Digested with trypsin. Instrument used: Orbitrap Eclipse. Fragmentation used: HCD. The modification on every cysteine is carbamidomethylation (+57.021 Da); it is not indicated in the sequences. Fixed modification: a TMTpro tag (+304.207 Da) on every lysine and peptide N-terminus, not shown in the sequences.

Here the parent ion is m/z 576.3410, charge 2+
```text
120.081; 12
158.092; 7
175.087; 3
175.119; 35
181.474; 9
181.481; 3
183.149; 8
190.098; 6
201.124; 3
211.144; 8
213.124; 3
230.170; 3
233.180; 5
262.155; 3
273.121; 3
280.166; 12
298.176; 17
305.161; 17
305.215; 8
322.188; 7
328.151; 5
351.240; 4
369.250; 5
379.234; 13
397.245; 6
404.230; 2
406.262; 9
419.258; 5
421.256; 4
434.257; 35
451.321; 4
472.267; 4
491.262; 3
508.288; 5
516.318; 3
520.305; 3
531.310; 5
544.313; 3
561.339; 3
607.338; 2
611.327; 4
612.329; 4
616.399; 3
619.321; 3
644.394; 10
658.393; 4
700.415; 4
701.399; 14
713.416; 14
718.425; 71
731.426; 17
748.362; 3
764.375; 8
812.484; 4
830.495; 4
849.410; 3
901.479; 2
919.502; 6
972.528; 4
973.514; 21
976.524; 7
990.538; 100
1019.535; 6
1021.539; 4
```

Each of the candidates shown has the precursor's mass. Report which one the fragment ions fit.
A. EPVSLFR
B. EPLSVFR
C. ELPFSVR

The answer is B.

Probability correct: 0.99
Identified fragments: [(175.119, "y1"), (322.188, "y2"), (421.256, "y3"), (508.288, "y4"), (718.425, "y6"), (434.257, "b1"), (531.310, "b2"), (644.394, "b3"), (731.426, "b4"), (830.495, "b5"), (158.092, "y1-17"), (305.161, "y2-17"), (404.230, "y3-17"), (491.262, "y4-17"), (700.415, "y6-18"), (701.399, "y6-17"), (713.416, "b4-18"), (812.484, "b5-18"), (406.262, "a1"), (616.399, "a3"), (183.149, "int. PL-28"), (201.124, "int. LS"), (211.144, "int. PL"), (280.166, "int. PLS-18"), (298.176, "int. PLS"), (397.245, "int. PLSV"), (544.313, "int. PLSVF"), (120.081, "imm F"), (305.215, "intact tag")]